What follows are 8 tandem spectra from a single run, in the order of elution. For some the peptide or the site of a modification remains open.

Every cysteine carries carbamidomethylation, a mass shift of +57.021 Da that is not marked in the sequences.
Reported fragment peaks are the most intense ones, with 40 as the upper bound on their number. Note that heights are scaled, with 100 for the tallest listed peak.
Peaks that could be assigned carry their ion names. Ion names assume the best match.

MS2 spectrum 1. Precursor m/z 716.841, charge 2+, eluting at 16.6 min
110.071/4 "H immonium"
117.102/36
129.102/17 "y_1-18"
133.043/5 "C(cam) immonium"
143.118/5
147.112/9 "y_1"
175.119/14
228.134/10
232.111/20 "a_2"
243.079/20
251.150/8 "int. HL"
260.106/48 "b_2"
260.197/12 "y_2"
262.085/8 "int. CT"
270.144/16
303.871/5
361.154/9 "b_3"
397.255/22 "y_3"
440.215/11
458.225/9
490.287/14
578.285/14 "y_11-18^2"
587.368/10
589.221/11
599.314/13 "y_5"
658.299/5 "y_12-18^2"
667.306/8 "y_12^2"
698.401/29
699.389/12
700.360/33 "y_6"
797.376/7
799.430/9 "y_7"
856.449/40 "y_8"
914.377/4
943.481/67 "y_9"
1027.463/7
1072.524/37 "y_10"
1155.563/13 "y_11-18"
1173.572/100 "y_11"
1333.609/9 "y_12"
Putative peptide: VCTESGVTSDHLK [0.99]
Share of listed intensity explained: 70%
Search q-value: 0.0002
Protein: Myotubularin-related protein 5 (SBF1, O95248)

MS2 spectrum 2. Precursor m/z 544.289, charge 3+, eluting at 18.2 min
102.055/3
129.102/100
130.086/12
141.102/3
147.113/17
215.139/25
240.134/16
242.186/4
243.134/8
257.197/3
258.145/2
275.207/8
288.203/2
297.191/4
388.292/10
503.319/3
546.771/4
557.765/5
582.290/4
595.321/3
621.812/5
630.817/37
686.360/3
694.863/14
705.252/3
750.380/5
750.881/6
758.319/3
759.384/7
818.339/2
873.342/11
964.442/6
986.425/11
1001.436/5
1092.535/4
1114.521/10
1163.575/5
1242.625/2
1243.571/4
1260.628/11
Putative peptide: unidentified

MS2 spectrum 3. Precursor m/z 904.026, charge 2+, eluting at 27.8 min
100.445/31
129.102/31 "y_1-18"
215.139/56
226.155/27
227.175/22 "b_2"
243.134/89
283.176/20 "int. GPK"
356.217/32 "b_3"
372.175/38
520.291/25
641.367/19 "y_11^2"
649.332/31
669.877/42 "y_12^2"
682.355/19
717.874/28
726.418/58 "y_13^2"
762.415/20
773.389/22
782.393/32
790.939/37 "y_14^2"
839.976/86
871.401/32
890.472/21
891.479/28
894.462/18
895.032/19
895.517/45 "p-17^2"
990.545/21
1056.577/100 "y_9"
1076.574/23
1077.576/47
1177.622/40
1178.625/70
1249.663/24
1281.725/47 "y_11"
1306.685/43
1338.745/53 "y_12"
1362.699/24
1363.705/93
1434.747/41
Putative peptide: LLELGPKPEVAQQTRK [0.90]
Share of listed intensity explained: 32%
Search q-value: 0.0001
Protein: Coatomer subunit alpha (COPA, P53621)

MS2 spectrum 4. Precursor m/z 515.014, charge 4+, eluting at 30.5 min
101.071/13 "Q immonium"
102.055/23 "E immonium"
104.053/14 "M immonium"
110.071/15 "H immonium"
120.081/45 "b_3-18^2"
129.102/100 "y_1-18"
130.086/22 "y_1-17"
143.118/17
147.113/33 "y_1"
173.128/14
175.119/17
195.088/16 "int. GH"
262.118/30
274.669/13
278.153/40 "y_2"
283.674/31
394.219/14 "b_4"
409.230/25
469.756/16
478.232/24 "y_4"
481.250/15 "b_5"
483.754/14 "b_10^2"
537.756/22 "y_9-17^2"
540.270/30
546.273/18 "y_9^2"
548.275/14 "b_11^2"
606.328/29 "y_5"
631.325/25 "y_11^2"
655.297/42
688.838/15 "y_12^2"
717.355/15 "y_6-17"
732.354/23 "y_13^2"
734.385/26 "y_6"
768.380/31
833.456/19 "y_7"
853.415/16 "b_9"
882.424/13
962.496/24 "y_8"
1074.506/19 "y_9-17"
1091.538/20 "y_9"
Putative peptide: AKGHSLSDGLEEVQKAEMK [0.99]
Share of listed intensity explained: 71%
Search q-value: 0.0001
Protein: Metaxin-2 (MTX2, O75431)

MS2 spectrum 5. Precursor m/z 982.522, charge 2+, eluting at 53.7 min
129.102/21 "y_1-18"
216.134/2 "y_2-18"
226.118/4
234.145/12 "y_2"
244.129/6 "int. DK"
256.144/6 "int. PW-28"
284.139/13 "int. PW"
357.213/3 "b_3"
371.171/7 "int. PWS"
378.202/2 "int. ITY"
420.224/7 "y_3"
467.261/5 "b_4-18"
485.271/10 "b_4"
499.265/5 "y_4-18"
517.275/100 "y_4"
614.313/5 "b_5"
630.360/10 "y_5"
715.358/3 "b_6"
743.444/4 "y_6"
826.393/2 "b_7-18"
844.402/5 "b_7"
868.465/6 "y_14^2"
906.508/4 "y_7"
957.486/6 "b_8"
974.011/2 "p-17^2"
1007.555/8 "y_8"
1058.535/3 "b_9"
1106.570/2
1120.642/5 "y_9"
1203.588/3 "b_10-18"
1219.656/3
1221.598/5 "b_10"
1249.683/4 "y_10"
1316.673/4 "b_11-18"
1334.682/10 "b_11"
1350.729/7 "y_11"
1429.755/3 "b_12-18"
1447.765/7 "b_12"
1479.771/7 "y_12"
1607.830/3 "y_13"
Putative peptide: IDKQETEITYLIPWSK [0.99]
Share of listed intensity explained: 97%
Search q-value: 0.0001
Protein: Protein NipSnap homolog 3B (NIPSNAP3B, Q9BS92)

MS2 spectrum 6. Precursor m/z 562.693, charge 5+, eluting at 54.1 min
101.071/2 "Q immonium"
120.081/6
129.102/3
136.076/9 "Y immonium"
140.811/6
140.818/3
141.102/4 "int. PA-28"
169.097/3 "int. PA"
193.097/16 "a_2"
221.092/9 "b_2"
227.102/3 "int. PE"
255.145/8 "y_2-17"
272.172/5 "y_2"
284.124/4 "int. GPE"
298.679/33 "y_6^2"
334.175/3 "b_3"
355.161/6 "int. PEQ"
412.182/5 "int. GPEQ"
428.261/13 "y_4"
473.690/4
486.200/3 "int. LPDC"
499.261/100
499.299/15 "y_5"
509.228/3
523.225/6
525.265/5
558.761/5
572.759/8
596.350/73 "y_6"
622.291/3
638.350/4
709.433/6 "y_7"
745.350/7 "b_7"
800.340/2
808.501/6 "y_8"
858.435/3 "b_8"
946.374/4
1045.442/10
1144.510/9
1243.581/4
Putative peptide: GYLGPEQLPDCLKGCDVVVIPAGVPR [0.90]
Share of listed intensity explained: 56%
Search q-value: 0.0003
Protein: Malate dehydrogenase, mitochondrial (MDH2, P40926)

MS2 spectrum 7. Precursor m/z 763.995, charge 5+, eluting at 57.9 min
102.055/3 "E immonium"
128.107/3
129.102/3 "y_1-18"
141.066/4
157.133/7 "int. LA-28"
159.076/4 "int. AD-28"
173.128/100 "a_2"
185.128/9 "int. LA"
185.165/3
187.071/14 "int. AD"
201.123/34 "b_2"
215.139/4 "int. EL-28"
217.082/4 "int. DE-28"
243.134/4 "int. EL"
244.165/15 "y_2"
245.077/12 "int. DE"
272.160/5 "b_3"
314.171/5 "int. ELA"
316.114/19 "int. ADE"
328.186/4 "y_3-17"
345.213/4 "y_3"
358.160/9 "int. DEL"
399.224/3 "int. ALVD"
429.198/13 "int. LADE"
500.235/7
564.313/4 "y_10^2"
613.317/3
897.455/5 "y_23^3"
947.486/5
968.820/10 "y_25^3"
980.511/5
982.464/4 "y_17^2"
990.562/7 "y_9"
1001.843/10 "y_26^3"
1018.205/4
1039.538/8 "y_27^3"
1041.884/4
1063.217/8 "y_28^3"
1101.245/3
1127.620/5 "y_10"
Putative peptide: SLADELALVDVLEDKLKGEM[Oxidation]M[Oxidation]DLQHGSLFLQTPK [0.90]
Share of listed intensity explained: 89%
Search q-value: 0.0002
Protein: L-lactate dehydrogenase B chain (LDHB, P07195)

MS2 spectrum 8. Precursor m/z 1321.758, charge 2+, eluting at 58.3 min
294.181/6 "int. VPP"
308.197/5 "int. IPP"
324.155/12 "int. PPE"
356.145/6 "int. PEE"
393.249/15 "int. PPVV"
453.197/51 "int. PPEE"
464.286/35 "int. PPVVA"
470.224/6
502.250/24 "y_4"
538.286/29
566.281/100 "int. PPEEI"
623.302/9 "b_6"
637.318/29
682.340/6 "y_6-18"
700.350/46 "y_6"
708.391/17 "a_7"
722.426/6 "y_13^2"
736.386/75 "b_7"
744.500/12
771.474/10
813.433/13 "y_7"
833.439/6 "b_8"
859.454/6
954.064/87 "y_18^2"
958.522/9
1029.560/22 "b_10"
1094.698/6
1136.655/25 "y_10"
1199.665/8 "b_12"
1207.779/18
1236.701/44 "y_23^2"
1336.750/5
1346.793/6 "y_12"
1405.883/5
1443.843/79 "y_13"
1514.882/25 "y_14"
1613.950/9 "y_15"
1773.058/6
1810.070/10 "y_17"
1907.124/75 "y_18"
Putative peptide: AVPPEEIPPVVAPPIPLLLPTPEEK [0.99]
Share of listed intensity explained: 85%
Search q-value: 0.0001
Protein: Titin (TTN, Q8WZ42)

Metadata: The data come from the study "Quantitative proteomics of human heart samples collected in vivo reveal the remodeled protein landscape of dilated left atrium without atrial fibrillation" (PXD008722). The sample analysed here came from Homo sapiens. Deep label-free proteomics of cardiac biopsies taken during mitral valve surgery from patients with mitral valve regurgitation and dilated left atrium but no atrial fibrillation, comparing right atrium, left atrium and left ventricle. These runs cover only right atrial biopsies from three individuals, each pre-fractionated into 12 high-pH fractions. Recorded for this sample: material: right atrium biopsy; clinical group: mitral valve regurgitation; fraction: 4. Protein digestion was performed with trypsin. The peptide ions were fragmented by HCD; the mass spectrometer was Q Exactive.